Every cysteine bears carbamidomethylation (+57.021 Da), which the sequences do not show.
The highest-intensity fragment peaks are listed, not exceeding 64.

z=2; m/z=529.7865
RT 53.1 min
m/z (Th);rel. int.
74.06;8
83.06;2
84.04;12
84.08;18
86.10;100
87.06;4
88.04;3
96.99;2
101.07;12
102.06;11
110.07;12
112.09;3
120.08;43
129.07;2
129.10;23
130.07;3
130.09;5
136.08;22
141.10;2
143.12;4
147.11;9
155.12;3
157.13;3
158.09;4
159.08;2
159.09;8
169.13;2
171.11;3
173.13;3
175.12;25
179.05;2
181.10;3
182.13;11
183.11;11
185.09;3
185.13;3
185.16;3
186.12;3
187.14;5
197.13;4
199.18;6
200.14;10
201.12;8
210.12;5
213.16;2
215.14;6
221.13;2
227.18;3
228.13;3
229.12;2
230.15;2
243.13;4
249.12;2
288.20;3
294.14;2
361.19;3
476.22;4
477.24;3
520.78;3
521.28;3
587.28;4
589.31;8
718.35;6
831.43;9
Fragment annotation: 175.12 = y1, 476.22 = y3, 589.31 = y4, 718.35 = y5, 831.43 = y6, 228.13 = b2, 158.09 = y1-NH3, 210.12 = b2-H2O, 101.07 = a1, 200.14 = a2, 520.78 = prec-H2O^2, 84.04 = E-H2O immonium, 86.10 = L/I immonium, 88.04 = D immonium, 102.06 = E immonium, 112.09 = R-NH3 immonium, 159.09 = W immonium, 521.28 = prec-H2O^2+i
Proposed peptide: QVLELWDR, near certain, 99%
Theoretical neutral mass: 1057.5556 Da
Precursor error: +2.6 ppm
Intensity explained: 45%
Bonds covered: 5 of 7
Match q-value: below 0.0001
From protein: Transmembrane protein 245 (TMEM245, Q9H330)

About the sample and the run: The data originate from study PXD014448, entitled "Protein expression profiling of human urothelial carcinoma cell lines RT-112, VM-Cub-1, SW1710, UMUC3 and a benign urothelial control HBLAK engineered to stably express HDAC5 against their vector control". Source organism: Homo sapiens. Experimental condition: strain: HBLAK; material: cultured cells; genotype: empty vector control; health: benign urothelial; medium: CnT-Prime epithelial culture medium. The digesting enzyme was trypsin. Spectra from Q Exactive, fragmentation method HCD.